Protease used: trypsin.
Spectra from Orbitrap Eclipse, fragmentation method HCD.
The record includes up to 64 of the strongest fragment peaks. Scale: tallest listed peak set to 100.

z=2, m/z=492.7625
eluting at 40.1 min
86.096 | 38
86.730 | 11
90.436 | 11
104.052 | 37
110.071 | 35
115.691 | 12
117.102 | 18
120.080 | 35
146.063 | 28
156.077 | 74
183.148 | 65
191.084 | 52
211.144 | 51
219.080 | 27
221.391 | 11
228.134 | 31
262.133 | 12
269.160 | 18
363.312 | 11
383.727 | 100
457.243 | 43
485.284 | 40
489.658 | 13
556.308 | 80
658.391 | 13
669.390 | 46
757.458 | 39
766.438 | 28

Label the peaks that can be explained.
156.08 y1
269.16 y2
457.24 y4
556.31 y5
669.39 y6
766.44 y7
383.73 y7++
219.08 b2
191.08 a2
183.15 int(PL-CO)
211.14 int(PL)
86.10 imm(L/I)
104.05 imm(M)
110.07 imm(H)

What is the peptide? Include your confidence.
{"MSPLVSTLH": "99%"}

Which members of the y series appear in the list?
y1, y2, y4, y5, y6 and y7.